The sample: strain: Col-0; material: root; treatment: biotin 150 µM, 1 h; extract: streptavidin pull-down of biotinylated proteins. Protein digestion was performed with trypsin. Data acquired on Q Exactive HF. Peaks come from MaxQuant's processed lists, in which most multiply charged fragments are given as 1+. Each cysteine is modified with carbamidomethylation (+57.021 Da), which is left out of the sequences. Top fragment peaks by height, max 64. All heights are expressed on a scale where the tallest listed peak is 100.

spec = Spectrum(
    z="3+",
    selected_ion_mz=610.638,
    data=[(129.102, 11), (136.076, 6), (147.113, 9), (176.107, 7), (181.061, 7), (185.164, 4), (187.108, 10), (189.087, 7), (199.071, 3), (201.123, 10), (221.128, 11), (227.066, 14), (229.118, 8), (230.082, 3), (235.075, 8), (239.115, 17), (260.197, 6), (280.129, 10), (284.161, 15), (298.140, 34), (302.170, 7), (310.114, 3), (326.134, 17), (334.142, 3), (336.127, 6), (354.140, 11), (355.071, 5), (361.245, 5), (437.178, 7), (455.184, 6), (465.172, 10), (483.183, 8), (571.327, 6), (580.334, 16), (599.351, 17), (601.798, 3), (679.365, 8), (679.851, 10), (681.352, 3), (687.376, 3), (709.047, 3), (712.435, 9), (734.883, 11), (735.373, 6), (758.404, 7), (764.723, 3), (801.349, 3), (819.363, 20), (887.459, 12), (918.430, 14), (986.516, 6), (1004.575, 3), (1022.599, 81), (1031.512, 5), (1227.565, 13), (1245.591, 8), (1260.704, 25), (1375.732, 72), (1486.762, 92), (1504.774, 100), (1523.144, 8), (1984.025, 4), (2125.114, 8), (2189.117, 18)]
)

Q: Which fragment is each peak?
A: 147.113 (y1+); 260.197 (y2+); 361.245 (y3+); 599.351 (y5+); 712.435 (y6+); 1022.599 (y9+); 580.334 (y10++); 1260.704 (y11+); 1375.732 (y12+); 1504.774 (y13+); 227.066 (b2+); 326.134 (b3+); 129.102 (y1-H2O+); 571.327 (y10-H2O++); 679.365 (y12-H2O++); 679.851 (y12-NH3++); 1486.762 (y13-H2O+); 199.071 (a2+); 298.140 (a3+); 201.123 (int VE-CO); 229.118 (int VE); 239.115 (int TH); 336.127 (int DTH-H2O); 354.140 (int DTH); 483.183 (int EDTH)

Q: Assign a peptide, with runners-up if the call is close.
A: (pyro)-QDVEDTHPNVLTHTIK, 99%

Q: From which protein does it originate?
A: Suppressor of mec-8 and unc-52 protein homolog 1 (SMU1, Q8W117), residues 194 to 209; the same sequence is also encoded elsewhere (other genes: 2).

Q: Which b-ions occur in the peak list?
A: b2 and b3.

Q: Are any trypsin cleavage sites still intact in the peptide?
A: Missed cleavages: none.